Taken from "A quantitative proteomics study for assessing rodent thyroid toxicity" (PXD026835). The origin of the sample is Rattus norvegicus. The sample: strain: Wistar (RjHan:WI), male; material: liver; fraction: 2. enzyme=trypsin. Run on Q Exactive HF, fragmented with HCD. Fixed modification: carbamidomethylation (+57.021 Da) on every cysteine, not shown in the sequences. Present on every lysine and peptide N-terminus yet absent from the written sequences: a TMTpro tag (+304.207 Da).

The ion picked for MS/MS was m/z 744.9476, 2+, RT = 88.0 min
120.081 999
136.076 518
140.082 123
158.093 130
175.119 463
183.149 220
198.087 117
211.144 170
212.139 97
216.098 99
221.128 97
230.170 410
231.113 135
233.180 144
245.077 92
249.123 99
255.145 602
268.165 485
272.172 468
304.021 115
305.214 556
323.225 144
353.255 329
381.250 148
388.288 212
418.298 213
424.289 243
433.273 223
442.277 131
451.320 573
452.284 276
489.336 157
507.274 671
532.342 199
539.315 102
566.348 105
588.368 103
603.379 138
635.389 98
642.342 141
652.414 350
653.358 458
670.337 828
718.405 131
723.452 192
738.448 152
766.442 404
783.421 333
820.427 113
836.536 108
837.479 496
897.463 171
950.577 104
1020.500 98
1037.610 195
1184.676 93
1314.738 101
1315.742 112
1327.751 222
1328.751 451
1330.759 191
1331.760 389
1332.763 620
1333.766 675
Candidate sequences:
- FSNLAPLGIPR, confident
Elemental formula: C63[13C]7H114N16[15N]2O17; Calculated monoisotopic mass: 1487.8785 Da; Intensity explained: 41%; Neutral mass: 1487.881 Da; Order not fixed by the main ion series: P6-L7, G8-I9
Peaks accounted for:
120.081 999 immonium F
136.076 518 ?
140.082 123 ?
158.093 130 y1-NH3
175.119 463 y1
183.149 220 ?
198.087 117 ?
211.144 170 ?
212.139 97 ?
216.098 99 ?
221.128 97 ?
230.170 410 ?
231.113 135 ?
233.180 144 ?
245.077 92 ?
249.123 99 ?
255.145 602 y2-NH3
268.165 485 internal PLG
272.172 468 y2
304.021 115 ?
305.214 556 whole tag
323.225 144 ?
353.255 329 ?
381.250 148 internal PLGI
388.288 212 ?
418.298 213 ?
424.289 243 a1
433.273 223 ?
442.277 131 y4
451.320 573 ?
452.284 276 b1
489.336 157 ?
507.274 671 ?
532.342 199 ?
539.315 102 b2
566.348 105 ?
588.368 103 ?
603.379 138 ?
635.389 98 y6-NH3
642.342 141 ?
652.414 350 y6
653.358 458 b3
670.337 828 ?
718.405 131 ?
723.452 192 y7
738.448 152 a4
766.442 404 b4
783.421 333 ?
820.427 113 ?
836.536 108 y8
837.479 496 b5
897.463 171 ?
950.577 104 y9
1020.500 98 ?
1037.610 195 y10
1184.676 93 ?
1314.738 101 ?
1315.742 112 ?
1327.751 222 ?
1328.751 451 ?
1330.759 191 ?
1331.760 389 ?
1332.763 620 ?
1333.766 675 ?